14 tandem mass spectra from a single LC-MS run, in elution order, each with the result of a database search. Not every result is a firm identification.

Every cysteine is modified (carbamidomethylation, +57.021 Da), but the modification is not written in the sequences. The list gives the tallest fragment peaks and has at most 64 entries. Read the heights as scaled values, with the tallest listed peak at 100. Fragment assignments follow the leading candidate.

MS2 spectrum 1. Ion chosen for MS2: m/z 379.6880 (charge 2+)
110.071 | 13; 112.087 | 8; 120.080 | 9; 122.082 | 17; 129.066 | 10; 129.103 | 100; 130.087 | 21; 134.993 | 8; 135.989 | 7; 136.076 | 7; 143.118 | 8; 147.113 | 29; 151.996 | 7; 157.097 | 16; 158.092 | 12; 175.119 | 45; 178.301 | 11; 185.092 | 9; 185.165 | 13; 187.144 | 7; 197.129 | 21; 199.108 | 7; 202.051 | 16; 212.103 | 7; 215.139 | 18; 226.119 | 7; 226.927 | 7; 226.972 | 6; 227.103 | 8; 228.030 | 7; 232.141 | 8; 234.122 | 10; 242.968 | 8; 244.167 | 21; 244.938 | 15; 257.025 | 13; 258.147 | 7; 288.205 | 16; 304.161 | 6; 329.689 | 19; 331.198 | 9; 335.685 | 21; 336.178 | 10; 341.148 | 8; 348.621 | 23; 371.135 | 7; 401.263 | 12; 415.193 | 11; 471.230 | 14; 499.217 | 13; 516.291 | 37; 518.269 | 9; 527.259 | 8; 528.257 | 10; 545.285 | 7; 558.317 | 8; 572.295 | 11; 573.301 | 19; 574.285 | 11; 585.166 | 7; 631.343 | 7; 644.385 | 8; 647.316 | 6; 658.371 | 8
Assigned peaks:
  129.103 y1-H2O
  130.087 y1-NH3
  147.113 y1
  157.097 a2
  185.092 b2
  331.198 y3
  336.178 y6++
  574.285 y5
Candidate: SPENPSK, 55%; alternatively anything else, 45%
Neutral mass: 757.361 Da

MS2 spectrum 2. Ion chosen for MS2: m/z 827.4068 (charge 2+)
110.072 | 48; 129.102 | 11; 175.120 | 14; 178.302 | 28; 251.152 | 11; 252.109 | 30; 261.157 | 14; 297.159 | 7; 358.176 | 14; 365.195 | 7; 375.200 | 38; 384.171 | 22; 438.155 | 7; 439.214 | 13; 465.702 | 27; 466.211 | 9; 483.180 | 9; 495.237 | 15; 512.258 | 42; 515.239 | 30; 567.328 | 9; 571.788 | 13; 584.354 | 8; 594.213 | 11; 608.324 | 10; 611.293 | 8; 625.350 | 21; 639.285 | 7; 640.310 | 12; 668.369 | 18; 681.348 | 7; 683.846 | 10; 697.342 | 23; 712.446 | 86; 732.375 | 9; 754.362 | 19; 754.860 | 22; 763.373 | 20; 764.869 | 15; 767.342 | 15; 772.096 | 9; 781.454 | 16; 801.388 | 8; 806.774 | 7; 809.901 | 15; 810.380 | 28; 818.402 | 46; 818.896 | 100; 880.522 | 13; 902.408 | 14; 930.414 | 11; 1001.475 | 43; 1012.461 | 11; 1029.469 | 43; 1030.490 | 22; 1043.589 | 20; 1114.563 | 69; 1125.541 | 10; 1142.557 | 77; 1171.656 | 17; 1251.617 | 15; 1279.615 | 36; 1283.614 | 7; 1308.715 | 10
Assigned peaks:
  110.072 imm H
  129.102 y1-H2O
  251.152 internal IH
  252.109 internal HN
  261.157 y2
  358.176 y3-NH3
  365.195 internal IHN
  375.200 y3
  384.171 b6++
  465.702 b7++
  483.180 internal QGCH
  495.237 y4-NH3
  512.258 y4
  515.239 b8++
  571.788 b9++
  608.324 y5-NH3
  625.350 y5
  639.285 b5
  640.310 b10++
  697.342 b11++
  754.362 b12++
  754.860 b12++ isotope
  767.342 b6
  818.402 parent-H2O++
  818.896 parent-NH3++
  902.408 a7
  930.414 b7
  1001.475 a8
  1012.461 b8-NH3
  1029.469 b8
  1114.563 a9
  1125.541 b9-NH3
  1142.557 b9
  1251.617 a10
  1279.615 b10
Candidate: RQGCHQYVIHNNK, 99%
Calculated monoisotopic mass: 1652.7954 Da; Species: Homo sapiens; Neutral mass: 1652.799 Da

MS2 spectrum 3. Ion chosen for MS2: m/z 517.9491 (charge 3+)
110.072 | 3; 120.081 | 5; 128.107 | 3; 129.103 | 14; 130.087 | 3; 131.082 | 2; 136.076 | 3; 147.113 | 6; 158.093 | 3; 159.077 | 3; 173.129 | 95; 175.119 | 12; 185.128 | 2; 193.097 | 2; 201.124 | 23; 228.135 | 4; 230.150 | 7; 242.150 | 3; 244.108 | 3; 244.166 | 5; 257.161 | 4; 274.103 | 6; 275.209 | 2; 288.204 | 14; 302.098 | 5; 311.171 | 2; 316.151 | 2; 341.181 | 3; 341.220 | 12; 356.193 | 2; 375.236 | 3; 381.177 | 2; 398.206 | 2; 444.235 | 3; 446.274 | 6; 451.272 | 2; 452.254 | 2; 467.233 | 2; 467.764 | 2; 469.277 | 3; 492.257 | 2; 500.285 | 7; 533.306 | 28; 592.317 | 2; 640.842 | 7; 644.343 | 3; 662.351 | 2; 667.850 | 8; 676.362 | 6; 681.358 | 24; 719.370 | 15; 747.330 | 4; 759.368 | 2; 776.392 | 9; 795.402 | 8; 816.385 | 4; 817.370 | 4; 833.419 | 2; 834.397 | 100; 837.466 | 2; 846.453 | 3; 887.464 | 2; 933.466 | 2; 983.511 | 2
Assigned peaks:
  110.072 imm H
  129.103 y1-H2O
  130.087 y1-NH3
  136.076 imm Y
  147.113 y1
  173.129 a2
  201.124 b2
  244.166 a3
  275.209 y2
  492.257 y8++
  592.317 y10++
  640.842 y11++
  667.850 y12-NH3++
  676.362 y12++
  846.453 y7
  983.511 y8
Candidate: SLAPSIHGHDYVKK, 95%
Calculated monoisotopic mass: 1550.8205 Da; Species: Homo sapiens; Neutral mass: 1550.825 Da
Looks chimeric with: AGLNPDQPPK, charge 2, m/z 518.78; its peaks: b3 242.150, y3 341.220, b4 356.193, y4 469.277, y6 681.358, y7 795.402

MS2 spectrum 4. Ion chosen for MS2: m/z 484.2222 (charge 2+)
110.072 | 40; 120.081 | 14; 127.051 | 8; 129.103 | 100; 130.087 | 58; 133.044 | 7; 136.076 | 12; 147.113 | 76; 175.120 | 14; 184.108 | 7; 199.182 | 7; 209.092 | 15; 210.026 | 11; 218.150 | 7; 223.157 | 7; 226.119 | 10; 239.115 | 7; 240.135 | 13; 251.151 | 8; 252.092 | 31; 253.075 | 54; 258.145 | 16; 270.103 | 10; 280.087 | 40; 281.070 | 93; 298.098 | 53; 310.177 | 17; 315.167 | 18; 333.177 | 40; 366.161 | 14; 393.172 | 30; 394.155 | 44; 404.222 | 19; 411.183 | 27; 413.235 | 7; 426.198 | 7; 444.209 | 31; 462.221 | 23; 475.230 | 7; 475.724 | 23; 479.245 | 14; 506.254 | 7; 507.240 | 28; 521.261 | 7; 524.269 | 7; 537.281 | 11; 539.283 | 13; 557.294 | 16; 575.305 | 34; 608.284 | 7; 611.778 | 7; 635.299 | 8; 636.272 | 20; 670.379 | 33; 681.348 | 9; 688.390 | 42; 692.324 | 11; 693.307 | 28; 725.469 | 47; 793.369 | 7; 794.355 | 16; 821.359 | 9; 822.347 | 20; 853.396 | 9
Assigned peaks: no ion series assigned
Candidate: unassigned
Neutral mass: 966.430 Da

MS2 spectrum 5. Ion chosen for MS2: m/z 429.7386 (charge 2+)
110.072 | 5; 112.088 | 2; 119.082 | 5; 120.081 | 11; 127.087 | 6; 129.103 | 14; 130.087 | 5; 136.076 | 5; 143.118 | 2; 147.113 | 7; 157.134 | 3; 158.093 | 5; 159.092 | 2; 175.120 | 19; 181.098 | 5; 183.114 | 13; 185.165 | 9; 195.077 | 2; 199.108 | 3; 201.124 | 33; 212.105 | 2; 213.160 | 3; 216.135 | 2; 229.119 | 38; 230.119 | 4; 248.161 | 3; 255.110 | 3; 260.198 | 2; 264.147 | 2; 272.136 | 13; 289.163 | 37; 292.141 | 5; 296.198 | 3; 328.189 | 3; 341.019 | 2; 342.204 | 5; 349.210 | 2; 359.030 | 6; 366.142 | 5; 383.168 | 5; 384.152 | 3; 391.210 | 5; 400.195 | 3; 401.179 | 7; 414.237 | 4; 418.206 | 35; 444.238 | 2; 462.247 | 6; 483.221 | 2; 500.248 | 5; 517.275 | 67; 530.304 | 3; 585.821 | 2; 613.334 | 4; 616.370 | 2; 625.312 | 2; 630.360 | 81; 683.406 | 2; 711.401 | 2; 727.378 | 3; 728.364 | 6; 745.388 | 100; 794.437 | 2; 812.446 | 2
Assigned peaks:
  112.088 imm R-NH3
  158.093 y1-NH3
  175.120 y1
  185.165 internal IV-CO
  201.124 a2
  213.160 internal IV
  229.119 b2
  272.136 y2-NH3
  289.163 y2
  328.189 internal DIV
  342.204 b3
  400.195 y3-H2O
  401.179 y3-NH3
  418.206 y3
  500.248 y4-NH3
  517.275 y4
  613.334 y5-NH3
  630.360 y5
  727.378 y6-H2O
  728.364 y6-NH3
  745.388 y6
Candidate: IDIVENR, 95%
Calculated monoisotopic mass: 857.4607 Da; Species: Homo sapiens; Neutral mass: 857.463 Da

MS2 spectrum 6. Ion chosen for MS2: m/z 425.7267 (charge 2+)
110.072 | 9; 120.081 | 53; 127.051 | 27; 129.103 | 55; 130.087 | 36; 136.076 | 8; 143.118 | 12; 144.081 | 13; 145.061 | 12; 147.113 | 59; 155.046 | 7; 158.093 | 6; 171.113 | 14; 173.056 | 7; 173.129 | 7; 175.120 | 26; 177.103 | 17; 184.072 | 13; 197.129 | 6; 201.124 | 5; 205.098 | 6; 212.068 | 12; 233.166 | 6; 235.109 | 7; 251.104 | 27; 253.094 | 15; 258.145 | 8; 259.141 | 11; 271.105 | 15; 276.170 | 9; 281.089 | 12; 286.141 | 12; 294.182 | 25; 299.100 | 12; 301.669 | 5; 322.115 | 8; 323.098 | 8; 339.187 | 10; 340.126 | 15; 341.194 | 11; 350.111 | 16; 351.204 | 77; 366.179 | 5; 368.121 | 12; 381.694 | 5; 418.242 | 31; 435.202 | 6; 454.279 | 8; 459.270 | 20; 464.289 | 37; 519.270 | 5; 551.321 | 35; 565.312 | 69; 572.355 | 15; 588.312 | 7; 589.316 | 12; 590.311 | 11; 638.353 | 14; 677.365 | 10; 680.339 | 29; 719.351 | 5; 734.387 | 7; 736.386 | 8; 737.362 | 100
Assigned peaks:
  120.081 imm F
  143.118 a2
  158.093 y1-NH3
  171.113 b2
  175.120 y1
  258.145 a3
  286.141 b3
  418.242 y4
  565.312 y5
  680.339 y6
  719.351 y7-H2O
  737.362 y7
Candidate: IGDFGVSR, 75%; alternatively LGDVQYR, 10%; alternatively anything else, 15%
The fragments do not clearly separate these candidates.
Neutral mass: 849.439 Da

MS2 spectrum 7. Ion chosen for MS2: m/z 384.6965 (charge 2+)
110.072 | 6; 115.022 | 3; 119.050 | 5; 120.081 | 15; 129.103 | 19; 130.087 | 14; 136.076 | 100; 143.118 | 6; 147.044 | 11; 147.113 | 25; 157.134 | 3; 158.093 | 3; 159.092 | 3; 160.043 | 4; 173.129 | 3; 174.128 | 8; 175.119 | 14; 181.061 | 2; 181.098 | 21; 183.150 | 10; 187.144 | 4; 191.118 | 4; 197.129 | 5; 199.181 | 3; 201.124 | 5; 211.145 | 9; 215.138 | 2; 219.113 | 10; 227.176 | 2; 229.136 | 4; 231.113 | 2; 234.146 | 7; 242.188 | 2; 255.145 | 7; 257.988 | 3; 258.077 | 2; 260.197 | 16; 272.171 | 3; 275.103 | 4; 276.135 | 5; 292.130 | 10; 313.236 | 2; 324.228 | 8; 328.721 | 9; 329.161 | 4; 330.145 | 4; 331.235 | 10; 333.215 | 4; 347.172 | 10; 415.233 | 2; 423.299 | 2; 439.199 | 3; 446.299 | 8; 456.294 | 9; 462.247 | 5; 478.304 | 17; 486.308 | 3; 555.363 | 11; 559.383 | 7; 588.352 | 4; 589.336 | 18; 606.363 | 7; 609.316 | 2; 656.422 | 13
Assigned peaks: no ion series assigned
Candidate: none found
Neutral mass: 767.378 Da

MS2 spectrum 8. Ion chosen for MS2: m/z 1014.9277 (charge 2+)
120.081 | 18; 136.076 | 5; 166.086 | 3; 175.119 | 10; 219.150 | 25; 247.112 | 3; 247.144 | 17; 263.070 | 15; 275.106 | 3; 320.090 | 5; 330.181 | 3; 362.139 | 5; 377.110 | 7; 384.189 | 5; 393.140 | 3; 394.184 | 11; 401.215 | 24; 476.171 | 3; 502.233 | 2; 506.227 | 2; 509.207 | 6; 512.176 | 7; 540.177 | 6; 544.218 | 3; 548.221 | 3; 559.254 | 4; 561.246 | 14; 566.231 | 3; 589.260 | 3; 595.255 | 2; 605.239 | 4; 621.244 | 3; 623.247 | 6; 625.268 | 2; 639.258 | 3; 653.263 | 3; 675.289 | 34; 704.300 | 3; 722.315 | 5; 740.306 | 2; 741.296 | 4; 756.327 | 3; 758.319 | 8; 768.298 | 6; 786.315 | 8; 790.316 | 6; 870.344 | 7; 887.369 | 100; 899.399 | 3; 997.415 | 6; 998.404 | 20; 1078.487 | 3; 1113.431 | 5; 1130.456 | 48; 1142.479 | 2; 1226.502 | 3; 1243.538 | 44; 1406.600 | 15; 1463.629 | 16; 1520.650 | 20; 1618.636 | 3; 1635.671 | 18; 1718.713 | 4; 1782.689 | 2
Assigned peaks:
  120.081 imm F
  136.076 imm Y
  175.119 y1
  219.150 a2
  247.112 internal VM(ox)
  247.144 b2
  263.070 internal M(ox)D
  320.090 internal M(ox)DG
  330.181 b3-CH4SO
  362.139 internal VM(ox)D
  384.189 y3-NH3
  393.140 internal DGGY
  394.184 b3
  401.215 y3
  502.233 b5-CH4SO
  509.207 b4
  544.218 y4-NH3
  548.221 b5-H2O
  559.254 b6-CH4SO
  561.246 y4
  566.231 b5
  595.255 a6
  605.239 b6-H2O
  623.247 b6
  675.289 y5
  722.315 b7-CH4SO
  758.319 a7
  768.298 b7-H2O
  786.315 b7
  790.316 y6
  870.344 y7-NH3
  887.369 y7
  899.399 b8
  997.415 y8-H2O
  998.404 y8-NH3
  1078.487 b10-CH4SO
  1113.431 y9-NH3
  1130.456 y9
  1142.479 b10
  1226.502 y10-NH3
  1243.538 y10
  1406.600 y11
  1463.629 y12
  1520.650 y13
  1618.636 y14-NH3
  1635.671 y14
  1718.713 y15-CH4SO
Candidate: FVM(ox)DGGYLDQPDNCPER, 99%
Calculated monoisotopic mass: 2027.8353 Da; Species: Homo sapiens; Neutral mass: 2027.841 Da

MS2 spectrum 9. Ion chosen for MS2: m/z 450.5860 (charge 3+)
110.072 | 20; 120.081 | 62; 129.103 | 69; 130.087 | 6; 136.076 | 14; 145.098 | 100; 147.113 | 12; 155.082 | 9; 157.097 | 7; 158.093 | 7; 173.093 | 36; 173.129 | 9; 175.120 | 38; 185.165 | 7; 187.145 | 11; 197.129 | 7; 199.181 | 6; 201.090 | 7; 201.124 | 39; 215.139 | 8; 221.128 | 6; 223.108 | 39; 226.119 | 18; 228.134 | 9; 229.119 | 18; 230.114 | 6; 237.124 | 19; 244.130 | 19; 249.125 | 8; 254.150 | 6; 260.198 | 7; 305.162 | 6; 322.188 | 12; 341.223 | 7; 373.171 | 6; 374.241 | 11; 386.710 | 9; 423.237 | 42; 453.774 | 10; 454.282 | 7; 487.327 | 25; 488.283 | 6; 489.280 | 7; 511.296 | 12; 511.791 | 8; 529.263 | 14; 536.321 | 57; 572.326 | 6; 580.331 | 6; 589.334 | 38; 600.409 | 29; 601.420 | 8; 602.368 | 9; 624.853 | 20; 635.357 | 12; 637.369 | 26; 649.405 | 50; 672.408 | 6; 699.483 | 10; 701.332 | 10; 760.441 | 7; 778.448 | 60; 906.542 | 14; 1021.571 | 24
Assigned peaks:
  120.081 imm F
  158.093 y1-NH3
  175.120 y1
  230.114 b2
  305.162 y2-NH3
  322.188 y2
  423.237 y3
  536.321 y4
Candidate: QTIAAISELTFR, 75%; alternatively anything else, 25%
Neutral mass: 1348.736 Da

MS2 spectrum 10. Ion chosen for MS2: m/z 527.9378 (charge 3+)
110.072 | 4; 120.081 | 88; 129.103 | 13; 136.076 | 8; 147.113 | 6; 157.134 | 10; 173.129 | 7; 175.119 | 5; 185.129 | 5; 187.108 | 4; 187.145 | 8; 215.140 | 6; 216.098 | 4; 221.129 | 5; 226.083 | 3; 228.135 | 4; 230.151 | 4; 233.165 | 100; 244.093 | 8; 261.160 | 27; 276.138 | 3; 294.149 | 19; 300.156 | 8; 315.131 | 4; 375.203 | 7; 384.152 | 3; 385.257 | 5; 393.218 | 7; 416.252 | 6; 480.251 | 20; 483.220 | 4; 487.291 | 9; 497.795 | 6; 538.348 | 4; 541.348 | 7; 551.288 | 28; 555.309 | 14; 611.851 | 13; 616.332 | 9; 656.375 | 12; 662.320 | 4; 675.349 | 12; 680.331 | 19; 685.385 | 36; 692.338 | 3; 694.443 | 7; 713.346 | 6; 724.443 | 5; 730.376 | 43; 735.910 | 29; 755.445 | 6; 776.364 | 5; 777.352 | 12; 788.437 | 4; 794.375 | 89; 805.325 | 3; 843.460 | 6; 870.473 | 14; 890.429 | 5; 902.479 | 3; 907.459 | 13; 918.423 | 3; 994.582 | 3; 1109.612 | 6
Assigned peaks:
  120.081 imm F
  129.103 y1-H2O
  147.113 y1
  230.151 y2-CH4SO
  276.138 y2-H2O
  294.149 y2
  315.131 internal NEA
  375.203 internal FLN
  393.218 y3
  416.252 y4-CH4SO
  480.251 y4
  487.291 y5-CH4SO
  551.288 y5
  616.332 y6-CH4SO
  662.320 y6-H2O
  675.349 b5
  680.331 y6
  730.376 y7-CH4SO
  776.364 y7-H2O
  777.352 y7-NH3
  788.437 b6
  794.375 y7
  843.460 y8-CH4SO
  890.429 y8-NH3
  902.479 b7
  907.459 y8
Candidate: ERIEFLNEASVM(ox)K, 99%
Calculated monoisotopic mass: 1580.7868 Da; Neutral mass: 1580.792 Da
Looks chimeric with: ITFIDGDKGVLLHR, charge 3, m/z 528.64; its peaks: y1 175.119, b2 215.140, y4 538.348, y6 694.443, y9 994.582, y10 1109.612

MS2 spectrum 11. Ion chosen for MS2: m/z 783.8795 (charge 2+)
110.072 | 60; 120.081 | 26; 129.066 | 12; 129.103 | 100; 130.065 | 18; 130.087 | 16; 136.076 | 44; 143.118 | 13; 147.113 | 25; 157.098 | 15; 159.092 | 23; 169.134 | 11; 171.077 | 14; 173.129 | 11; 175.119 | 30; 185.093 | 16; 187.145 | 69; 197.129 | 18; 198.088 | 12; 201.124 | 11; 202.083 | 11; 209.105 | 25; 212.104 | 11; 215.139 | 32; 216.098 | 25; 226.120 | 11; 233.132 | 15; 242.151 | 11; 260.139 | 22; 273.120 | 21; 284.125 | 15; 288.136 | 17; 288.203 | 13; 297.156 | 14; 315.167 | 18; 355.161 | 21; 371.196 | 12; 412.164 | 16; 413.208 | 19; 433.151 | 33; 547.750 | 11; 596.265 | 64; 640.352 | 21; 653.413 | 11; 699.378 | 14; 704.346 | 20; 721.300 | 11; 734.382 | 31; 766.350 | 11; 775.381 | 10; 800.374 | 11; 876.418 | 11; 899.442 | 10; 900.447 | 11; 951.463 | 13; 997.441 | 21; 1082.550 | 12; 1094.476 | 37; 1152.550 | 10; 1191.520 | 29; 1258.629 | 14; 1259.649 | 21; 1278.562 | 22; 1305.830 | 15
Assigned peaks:
  110.072 imm H
  136.076 imm Y
  175.119 y1
  202.083 b2
  273.120 b3
  876.418 y6
Candidate: SNAAAYLQHLCYR, 35%; alternatively anything else, 65%
Neutral mass: 1565.744 Da

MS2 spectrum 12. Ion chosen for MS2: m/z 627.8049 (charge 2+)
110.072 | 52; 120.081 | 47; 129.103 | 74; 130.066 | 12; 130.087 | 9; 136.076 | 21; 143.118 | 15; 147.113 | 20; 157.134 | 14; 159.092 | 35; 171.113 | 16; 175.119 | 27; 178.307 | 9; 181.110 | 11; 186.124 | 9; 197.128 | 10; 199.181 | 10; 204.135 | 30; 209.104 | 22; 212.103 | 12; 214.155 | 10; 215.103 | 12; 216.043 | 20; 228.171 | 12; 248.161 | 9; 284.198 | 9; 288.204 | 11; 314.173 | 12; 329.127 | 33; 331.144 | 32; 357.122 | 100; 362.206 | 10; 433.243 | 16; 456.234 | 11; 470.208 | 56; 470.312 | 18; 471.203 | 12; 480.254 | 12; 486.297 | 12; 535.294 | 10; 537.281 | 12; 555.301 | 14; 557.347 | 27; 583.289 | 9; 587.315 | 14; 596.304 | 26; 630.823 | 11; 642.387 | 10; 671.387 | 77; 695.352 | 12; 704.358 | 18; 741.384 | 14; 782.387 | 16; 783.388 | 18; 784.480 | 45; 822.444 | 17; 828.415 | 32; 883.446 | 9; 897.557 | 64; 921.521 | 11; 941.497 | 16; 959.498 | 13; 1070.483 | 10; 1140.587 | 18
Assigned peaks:
  120.081 imm F
  129.103 y1-H2O
  130.087 y1-NH3
  147.113 y1
  157.134 a2
  186.124 y2-H2O
  204.135 y2
  535.294 y5
  583.289 y11-H2O++
  1070.483 y10
Candidate: AITGFDDPFSGK, 65%; alternatively anything else, 35%
Neutral mass: 1253.595 Da
Looks chimeric with: LGIVKPWNSTWYANTK, charge 3, m/z 626.67; its peaks: b2 171.113, y2 248.161, b3 284.198, y3 362.206, y4 433.243, y5 596.304, y6 782.387

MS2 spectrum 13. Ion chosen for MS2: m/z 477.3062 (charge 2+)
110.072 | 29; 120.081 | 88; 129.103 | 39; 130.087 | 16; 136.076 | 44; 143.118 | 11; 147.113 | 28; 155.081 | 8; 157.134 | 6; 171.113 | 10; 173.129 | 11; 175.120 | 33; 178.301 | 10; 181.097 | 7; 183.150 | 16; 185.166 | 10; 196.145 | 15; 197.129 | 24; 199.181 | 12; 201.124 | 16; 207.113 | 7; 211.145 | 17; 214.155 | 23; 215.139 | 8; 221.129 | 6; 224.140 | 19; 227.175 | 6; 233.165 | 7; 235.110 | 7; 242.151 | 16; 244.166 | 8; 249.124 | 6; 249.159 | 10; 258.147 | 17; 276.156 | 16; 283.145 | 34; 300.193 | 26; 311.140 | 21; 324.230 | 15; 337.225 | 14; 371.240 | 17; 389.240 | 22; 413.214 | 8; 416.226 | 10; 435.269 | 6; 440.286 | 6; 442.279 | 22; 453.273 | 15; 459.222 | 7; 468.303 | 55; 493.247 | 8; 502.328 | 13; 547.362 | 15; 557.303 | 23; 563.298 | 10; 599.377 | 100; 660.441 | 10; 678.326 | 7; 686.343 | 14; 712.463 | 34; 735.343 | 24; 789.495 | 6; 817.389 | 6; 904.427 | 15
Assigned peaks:
  129.103 y1-H2O
  130.087 y1-NH3
  147.113 y1
  214.155 a2
  224.140 b2-H2O
  242.151 b2
  258.147 y2-H2O
  276.156 y2
  300.193 y5++
  324.230 internal LLP
  337.225 b3-H2O
  389.240 y3
  453.273 internal PLLE
  468.303 parent-H2O++
  502.328 y4
  547.362 b5-H2O
  599.377 y5
  660.441 b6-H2O
  712.463 y6
  789.495 b7-H2O
Candidate: QLLPLLEK, 95%
Calculated monoisotopic mass: 952.5957 Da; Neutral mass: 952.598 Da

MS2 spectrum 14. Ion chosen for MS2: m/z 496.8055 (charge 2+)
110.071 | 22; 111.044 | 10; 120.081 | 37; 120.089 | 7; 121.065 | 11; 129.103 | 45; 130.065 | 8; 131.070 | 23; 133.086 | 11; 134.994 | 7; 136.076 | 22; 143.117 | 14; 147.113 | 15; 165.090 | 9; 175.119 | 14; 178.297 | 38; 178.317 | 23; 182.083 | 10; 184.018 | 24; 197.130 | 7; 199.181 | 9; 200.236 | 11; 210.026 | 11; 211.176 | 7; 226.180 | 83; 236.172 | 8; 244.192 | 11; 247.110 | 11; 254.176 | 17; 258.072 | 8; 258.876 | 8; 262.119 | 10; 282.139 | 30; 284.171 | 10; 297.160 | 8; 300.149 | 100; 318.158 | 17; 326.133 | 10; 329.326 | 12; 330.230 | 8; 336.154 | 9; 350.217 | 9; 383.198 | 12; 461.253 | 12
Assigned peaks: no ion series assigned
Candidate: no reliable match
Neutral mass: 991.596 Da

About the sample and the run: The sample derives from Homo sapiens. FLAG-tagged insulin receptor expressed in HepG2 cells, anti-FLAG magnetic bead pulldown, on-bead trypsin digestion; data-dependent LC-MS/MS on Orbitrap Fusion Lumos with HCD, compared against synthetic standard peptides. Conditions of this sample: strain: HepG2; material: cells; genotype: ectopic expression of FLAG-tagged insulin receptor; extract: anti-FLAG immunoprecipitation of insulin receptor, on-bead trypsin digest. For digestion, trypsin was used. The mass spectrometer used was Orbitrap Fusion Lumos, with HCD as the fragmentation method.